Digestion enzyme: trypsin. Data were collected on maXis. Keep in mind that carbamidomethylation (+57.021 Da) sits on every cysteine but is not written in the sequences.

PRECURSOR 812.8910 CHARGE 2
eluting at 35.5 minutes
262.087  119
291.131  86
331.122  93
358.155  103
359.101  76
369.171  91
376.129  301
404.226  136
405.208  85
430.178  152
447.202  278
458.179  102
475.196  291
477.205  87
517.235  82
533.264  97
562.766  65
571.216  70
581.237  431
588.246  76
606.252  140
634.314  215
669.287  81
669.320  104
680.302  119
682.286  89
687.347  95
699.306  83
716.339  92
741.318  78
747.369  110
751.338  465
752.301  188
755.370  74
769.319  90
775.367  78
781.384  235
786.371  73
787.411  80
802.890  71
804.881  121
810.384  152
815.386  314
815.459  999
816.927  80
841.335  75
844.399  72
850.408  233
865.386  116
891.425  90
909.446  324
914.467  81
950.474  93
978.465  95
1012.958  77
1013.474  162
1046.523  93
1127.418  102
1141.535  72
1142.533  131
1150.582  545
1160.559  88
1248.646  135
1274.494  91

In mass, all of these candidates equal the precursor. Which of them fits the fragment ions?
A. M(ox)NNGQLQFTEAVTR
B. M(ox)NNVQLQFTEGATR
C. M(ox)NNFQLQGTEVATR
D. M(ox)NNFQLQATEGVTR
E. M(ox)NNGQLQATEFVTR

M(ox)NNVQLQFTEGATR, option B. Per candidate, the matched b and y ions number 2 for A, 11 for B, 2 for C, 2 for D and 2 for E.

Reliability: confident
Ion assignments: 404.226: y4, 533.264: y5, 634.314: y6, 781.384: y7, 909.446: y8, 1150.582: y10, 262.087: b2, 376.129: b3, 475.196: b4, 716.339: b6, 844.399: b7, 891.425: y8-H2O, 359.101: b3-NH3, 699.306: b6-NH3, 447.202: a4